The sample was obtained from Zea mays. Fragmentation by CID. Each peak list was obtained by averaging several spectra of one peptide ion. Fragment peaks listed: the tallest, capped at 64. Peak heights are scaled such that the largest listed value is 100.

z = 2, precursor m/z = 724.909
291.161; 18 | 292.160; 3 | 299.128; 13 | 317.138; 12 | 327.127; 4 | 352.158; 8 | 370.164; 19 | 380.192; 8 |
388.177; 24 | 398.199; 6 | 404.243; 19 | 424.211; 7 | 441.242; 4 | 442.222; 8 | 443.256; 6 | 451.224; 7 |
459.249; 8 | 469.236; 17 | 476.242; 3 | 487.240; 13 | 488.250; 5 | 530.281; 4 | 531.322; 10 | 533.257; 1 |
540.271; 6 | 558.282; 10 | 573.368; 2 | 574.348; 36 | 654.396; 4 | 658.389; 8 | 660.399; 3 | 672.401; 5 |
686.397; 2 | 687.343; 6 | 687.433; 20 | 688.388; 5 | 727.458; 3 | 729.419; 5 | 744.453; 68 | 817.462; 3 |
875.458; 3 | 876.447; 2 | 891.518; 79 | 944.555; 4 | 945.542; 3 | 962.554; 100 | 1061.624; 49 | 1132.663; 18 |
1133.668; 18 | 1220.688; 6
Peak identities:
| m/z | ion |
|---|---|
| 291.16 | y3 |
| 404.24 | y4 |
| 574.35 | y6 |
| 687.43 | y7 |
| 744.45 | y8 |
| 891.52 | y9 |
| 962.55 | y10 |
| 1061.62 | y11 |
| 531.32 | y11^2 |
| 1132.66 | y12 |
| 317.14 | b4 |
| 388.18 | b5 |
| 487.24 | b6 |
| 558.28 | b7 |
| 875.46 | b10 |
| 944.56 | y10-H2O |
| 945.54 | y10-NH3 |
| 299.13 | b4-H2O |
| 370.16 | b5-H2O |
| 469.24 | b6-H2O |
| 540.27 | b7-H2O |
| 687.34 | b8-H2O |
| 459.25 | a6 |
| 530.28 | a7 |
| 292.16 | y3 iso1 |
| 488.25 | b6 iso1 |
| 876.45 | b10 iso1 |
| 1133.67 | y12 iso1 |
Sequence: ASASAVAFGLGLLSGK
Posterior probability: 0.99
Formula: C65H109N17O20; Explained intensity: 84%; Bonds covered: 9 of 15